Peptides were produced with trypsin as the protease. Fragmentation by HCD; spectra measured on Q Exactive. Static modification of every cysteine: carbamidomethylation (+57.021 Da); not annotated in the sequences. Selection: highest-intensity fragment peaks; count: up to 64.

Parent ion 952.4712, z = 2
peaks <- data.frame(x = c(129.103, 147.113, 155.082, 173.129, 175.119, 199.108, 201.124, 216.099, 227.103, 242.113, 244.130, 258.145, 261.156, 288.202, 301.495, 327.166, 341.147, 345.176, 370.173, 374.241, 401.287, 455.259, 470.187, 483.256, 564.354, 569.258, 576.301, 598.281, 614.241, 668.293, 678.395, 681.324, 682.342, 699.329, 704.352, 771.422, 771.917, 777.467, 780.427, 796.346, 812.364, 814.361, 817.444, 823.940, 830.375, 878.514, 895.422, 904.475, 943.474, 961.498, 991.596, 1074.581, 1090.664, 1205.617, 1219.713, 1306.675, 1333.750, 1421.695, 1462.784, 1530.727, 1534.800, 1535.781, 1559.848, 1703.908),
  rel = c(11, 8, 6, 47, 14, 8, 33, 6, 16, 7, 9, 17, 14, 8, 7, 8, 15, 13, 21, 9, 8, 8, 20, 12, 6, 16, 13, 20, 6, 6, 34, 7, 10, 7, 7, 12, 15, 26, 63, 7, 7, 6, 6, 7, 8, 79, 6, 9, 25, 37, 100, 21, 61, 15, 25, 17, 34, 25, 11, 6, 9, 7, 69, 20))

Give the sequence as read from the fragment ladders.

The precursor sits at m/z 952.4712 with charge 2+, so the neutral mass is 1902.928 Da.

Start at 19.018 (water plus a proton) and follow the y series from the C-terminus:
y1 147.113: +128.095 = K
y2 261.156: +114.043 = N
y3 374.241: +113.085 = L/I
y5 576.301: +202.060 = possibly A + M, or D + S (order not shown)
y6 704.352: +128.051 = Q
y7 817.444: +113.092 = L/I
y8 904.475: +87.031 = S
y9 961.498: +57.023 = G
y10 1074.581: +113.083 = L/I
y11 1205.617: +131.036 = M
y12 1306.675: +101.058 = T
y13 1421.695: +115.020 = D
From the final y ion to the whole peptide (MH+): 482.24 = unidentified residues

b series (read from the N-terminus; start 1.007, a proton):
b2 155.082: +154.075 = possibly G + P (order not shown)
b3 242.113: +87.031 = S
b4 370.173: +128.060 = Q
b5 483.256: +113.083 = L/I
b6 598.281: +115.025 = D
b7 699.329: +101.048 = T
b8 830.375: +131.046 = M
b(n) 1530.727: +700.352 = unidentified residues
Gap from the last b ion to MH+ - H2O: 355.20 = unidentified residues

Together the steps give [154.075 Da]SQLDTMLGSLQ[202.060 Da]LNK, with each open stretch written as its mass. Any L could be I.

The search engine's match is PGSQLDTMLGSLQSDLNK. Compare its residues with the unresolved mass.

154.075: PG, 154.074 by calculation
202.060: SD, 202.059 by calculation
The peptide's calculated mass is 1902.936 Da.

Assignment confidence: 0.99
Assignments: [(129.103, "y1-H2O"), (147.113, "y1"), (155.082, "b2"), (242.113, "b3"), (244.130, "y2-NH3"), (258.145, "int. LGS"), (261.156, "y2"), (370.173, "b4"), (374.241, "y3"), (455.259, "a5"), (483.256, "b5"), (576.301, "y5"), (598.281, "b6"), (681.324, "b7-H2O"), (699.329, "b7"), (704.352, "y6"), (812.364, "b8-H2O"), (817.444, "y7"), (830.375, "b8"), (904.475, "y8"), (961.498, "y9"), (1074.581, "y10"), (1205.617, "y11"), (1306.675, "y12"), (1421.695, "y13"), (1530.727, "b15"), (1534.800, "y14")]